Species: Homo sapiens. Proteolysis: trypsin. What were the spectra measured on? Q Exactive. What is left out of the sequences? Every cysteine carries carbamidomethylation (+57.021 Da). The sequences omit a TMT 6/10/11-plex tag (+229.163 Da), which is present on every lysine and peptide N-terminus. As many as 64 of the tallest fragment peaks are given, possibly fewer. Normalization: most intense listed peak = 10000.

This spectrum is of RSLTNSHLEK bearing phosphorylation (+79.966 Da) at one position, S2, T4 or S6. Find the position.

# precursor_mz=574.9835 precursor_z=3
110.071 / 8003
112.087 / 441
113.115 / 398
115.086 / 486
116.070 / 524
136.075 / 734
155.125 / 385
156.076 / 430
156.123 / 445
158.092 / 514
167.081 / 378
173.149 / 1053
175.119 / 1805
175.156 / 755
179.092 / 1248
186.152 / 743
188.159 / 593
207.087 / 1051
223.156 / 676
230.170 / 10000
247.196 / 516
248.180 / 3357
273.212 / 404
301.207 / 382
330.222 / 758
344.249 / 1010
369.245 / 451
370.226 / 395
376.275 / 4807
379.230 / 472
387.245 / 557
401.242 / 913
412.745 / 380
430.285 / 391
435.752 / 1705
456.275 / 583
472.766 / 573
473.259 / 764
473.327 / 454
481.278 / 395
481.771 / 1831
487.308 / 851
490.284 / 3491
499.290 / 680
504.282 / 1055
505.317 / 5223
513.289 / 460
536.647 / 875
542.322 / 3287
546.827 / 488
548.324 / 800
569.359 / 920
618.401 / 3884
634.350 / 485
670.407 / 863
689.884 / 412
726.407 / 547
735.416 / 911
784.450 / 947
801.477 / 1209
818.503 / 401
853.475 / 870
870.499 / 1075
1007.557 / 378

For b5^2 at 401.242 and b5 at 801.477, S6 gives a match and placement on T4 gives none. What is seen for b5^2 at 401.242 and b5 at 801.477 fits S6 and does not fit S2. The modification is assigned to S6: RSLTNS[Phospho]HLEK.

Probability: 99%
Ions assigned:
cleaved tag: 230.17
imm H: 110.07
y2: 505.32
y1: 376.28
y3: 618.40
prec-H3PO4^3: 542.32
b6-H3PO4^2: 435.75
b5: 801.48
b6-H3PO4: 870.50
b7-H3PO4^2: 504.28
b5-NH3: 784.45
b3-NH3: 569.36
b5^2: 401.24
b4-NH3: 670.41
y2-H2O: 487.31
b2-NH3: 456.28
imm R-NH3: 112.09
y5-H3PO4^2: 412.75
b7-H3PO4: 1007.56